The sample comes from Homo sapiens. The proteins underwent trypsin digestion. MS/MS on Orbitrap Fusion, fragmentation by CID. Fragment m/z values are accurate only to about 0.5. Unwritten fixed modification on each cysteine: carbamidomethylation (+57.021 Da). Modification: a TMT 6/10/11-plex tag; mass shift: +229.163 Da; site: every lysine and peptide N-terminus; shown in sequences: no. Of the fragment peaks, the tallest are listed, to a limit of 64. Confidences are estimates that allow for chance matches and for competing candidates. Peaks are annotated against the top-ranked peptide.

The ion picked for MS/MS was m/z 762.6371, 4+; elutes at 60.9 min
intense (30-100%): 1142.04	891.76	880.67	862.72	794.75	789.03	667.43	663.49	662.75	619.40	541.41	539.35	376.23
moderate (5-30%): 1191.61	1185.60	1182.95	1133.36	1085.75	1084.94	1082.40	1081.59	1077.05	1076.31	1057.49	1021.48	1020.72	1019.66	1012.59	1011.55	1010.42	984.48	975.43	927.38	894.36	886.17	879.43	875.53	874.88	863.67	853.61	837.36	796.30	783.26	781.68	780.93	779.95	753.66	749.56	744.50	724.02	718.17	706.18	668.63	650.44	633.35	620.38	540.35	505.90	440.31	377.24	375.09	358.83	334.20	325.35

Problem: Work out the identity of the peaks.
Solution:
y1 +K	376.23
y2 +Y	539.35
y3 +Q	667.43
y3 2+	334.20
y9 2+	724.02
y10 2+ +N	780.93
y11 2+ +Y	862.72
y12 2+ +E	927.38
y13 2+ +N	984.48
y14 2+ +A	1019.66
b3 +EFI	619.40
b5 +PY	879.43
b6 +M	1010.42
b6 2+	505.90
b7 +A	1081.59
b7 2+	541.41
b10 2+ +NEY	744.50
b12 2+ +NF	874.88
b14 2+ +QY	1020.72
y4-NH3	749.56
y11-H2O 2+	853.61
b14-H2O 2+	1011.55
y5 2+ or b5 2+	440.31
y8 2+ or y3-NH3	650.44
b15 2+ or y15 2+	1084.94
y1 M+1	377.24
y2 M+1	540.35
b3 M+1	620.38
y3 M+1	668.63
b7 M+1	1082.40

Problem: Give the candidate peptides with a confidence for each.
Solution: {"EFIPYMANEYNFQYELVQYK": 0.99}